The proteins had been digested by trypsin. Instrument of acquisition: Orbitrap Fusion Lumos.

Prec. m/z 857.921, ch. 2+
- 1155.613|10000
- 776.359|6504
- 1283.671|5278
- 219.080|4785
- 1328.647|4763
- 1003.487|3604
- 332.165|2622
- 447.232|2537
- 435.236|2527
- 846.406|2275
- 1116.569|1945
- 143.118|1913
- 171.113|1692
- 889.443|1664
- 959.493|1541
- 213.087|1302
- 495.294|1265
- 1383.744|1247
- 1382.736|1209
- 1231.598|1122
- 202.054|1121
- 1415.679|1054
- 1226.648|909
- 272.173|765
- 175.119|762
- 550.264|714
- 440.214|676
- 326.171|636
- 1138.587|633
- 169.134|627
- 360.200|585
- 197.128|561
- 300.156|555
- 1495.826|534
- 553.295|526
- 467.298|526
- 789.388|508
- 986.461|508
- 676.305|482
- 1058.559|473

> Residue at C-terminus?
R (arginine).

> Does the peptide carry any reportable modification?
Nope.

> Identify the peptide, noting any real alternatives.
GLESPDINLPEDYPR
Confidence: 99%
Other possibilities: none in contention

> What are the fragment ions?
143.118 a2, 171.113 b2, 175.119 y1, 213.087 internal PD, 272.173 y2, 300.156 b3, 326.171 internal PDI, 435.236 y3, 440.214 internal PDIN, 550.264 y4, 553.295 internal PDINL, 776.359 y6, 889.443 y7, 986.461 y8-NH3, 1003.487 y8, 1116.569 y9, 1231.598 y10, 1328.647 y11, 1415.679 y12

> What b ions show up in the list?
b2 and b3.

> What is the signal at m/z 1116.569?
Ion y9 is the peak at m/z 1116.569: the last 9 residues (INLPEDYPR), charge 1+.

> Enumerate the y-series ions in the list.
y1, y2, y3, y4, y6, y7, y8, y9, y10, y11 and y12.

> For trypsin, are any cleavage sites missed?
Zero missed sites.